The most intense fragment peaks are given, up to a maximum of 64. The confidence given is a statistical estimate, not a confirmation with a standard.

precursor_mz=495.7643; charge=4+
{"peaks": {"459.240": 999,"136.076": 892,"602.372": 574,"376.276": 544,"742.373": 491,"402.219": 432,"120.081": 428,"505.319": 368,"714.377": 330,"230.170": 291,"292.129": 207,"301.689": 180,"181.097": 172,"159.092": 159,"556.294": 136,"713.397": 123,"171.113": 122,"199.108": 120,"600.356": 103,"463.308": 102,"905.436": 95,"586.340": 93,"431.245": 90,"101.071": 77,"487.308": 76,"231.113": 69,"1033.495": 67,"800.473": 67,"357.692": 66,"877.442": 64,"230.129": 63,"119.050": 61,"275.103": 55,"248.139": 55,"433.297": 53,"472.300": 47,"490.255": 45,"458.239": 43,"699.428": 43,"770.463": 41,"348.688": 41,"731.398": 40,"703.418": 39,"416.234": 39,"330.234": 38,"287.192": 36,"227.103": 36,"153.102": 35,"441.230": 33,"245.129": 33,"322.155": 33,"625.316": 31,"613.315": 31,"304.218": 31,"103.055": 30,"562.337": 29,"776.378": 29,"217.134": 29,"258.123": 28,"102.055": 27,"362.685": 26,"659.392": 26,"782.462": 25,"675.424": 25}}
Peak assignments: 376.276 (y1), 505.319 (y2), 602.372 (y3), 301.689 (y3²⁺), 703.418 (y4), 800.473 (y5), 287.192 (b1), 402.219 (b2), 459.240 (b3), 556.294 (b4), 742.373 (b5), 905.436 (b6), 1033.495 (b7), 487.308 (y2-H2O), 782.462 (y5-H2O), 441.230 (b3-H2O), 431.245 (a3), 714.377 (a5), 877.442 (a6), 171.113 (internal-PT-CO), 181.097 (internal-PT-H2O), 199.108 (internal-PT), 217.134 (internal-FP-CO), 227.103 (internal-PE), 245.129 (internal-FP), 292.129 (internal-YQ), 101.071 (imm Q), 102.055 (imm E), 120.081 (imm F), 136.076 (imm Y), 159.092 (imm W), 230.170 (whole tag)
Interpretation: [+229.1629]-GDGPWYQFPTPEK[+229.1629]
Reliability: 99%
Modified residues: a TMT 6/10/11-plex tag on the N-terminus and a TMT 6/10/11-plex tag on K13
Molecular formula: C88[13C]8H136N18[15N]2O25
Precursor mass error: +4.4 ppm
Cleavages seen: 12 of 12
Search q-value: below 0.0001
Organism: Mus musculus
Neutral mass: 1979.028 Da

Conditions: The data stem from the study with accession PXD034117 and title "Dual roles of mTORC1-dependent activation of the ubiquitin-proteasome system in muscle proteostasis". Taxonomy: Mus musculus. Proteins were proteolysed with trypsin. Instrument used: Q Exactive HF.